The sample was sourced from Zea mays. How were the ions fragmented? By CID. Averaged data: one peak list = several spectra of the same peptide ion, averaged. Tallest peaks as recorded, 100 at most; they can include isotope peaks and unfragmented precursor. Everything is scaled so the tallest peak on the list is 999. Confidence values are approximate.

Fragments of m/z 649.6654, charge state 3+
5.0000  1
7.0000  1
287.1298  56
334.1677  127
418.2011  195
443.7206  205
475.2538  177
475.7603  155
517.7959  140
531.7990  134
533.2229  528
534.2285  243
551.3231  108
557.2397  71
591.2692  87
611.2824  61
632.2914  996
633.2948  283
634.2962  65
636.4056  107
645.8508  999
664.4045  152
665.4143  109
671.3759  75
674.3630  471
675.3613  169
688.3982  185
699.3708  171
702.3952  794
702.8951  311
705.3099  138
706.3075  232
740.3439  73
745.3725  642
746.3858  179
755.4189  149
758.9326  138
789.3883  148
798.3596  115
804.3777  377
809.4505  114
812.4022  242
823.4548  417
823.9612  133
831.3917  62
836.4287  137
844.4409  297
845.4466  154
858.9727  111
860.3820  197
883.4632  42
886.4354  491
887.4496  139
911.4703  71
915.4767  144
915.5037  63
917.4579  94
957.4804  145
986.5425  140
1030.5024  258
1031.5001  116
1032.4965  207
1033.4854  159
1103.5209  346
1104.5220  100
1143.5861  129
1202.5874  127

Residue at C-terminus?
It is arginine (R).

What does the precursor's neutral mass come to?
The value is 1945.974 Da, the product of (m/z − 1.00728) and 3.

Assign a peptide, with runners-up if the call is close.
YGLAADNVIDAVLVDADGR
Confidence: firm

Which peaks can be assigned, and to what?
334.1677 [b3]; 418.2011 [y4]; 533.2229 [y5]; 534.2285 [y5 isotope]; 591.2692 [b6]; 632.2914 [y6]; 633.2948 [y6 isotope]; 634.2962 [y6 2nd isotope]; 705.3099 [b7]; 745.3725 [y7]; 746.3858 [y7 isotope]; 804.3777 [b8]; 844.4409 [y8]; 845.4466 [y8 isotope]; 915.4767 [y9]; 917.4579 [b9]; 1030.5024 [y10]; 1031.5001 [y10 isotope]; 1103.5209 [b11]; 1104.5220 [b11 isotope]; 1143.5861 [y11]; 1202.5874 [b12]

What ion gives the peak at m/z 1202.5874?
The annotation at m/z 1202.5874 is b12, which stands for the first 12 residues (YGLAADNVIDAV), charge 1+.

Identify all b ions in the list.
b3, b6, b7, b8, b9, b11 and b12.